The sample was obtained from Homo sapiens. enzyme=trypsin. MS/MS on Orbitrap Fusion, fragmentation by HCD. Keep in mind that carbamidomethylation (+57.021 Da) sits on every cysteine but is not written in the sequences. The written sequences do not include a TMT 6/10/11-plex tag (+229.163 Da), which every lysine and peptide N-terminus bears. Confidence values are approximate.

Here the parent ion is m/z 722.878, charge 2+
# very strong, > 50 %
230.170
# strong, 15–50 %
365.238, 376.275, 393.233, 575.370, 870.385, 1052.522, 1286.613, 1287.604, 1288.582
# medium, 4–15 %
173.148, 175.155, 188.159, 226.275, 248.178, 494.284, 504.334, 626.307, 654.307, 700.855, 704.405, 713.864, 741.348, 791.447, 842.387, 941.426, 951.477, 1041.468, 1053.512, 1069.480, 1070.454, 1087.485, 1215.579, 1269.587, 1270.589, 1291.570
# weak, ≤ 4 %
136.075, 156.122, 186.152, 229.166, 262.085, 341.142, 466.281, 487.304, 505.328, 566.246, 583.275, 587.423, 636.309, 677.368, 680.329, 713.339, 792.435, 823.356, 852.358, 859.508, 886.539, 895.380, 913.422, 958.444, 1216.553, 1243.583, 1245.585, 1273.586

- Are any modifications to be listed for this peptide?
  No reportable modification.

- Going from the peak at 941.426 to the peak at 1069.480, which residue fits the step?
  For a gap of 128.054, the match is glutamine (Q), with residue mass 128.059.

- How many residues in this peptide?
  8 residues.

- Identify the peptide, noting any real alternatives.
  YTCSEAQK - 99%

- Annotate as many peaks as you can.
  136.075 [imm(Y)]; 230.170 [intact tag]; 262.085 [int TC]; 365.238 [a1]; 376.275 [y1]; 393.233 [b1]; 466.281 [a2]; 487.304 [y2-NH3]; 494.284 [b2]; 504.334 [y2]; 575.370 [y3]; 654.307 [b3]; 741.348 [b4]; 791.447 [y5]; 842.387 [a5]; 870.385 [b5]; 913.422 [a6]; 941.426 [b6]; 951.477 [y6]; 1052.522 [y7]; 1069.480 [b7]

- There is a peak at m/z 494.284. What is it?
  The ion observed at m/z 494.284 is b2. It represents the first 2 residues (YT), charge 1+.

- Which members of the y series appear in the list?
  y1, y2, y3, y5, y6 and y7.

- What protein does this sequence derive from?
  Tyrosyl-DNA phosphodiesterase 1 (TDP1, Q9NUW8), residues 46 to 53.

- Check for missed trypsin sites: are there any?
  No.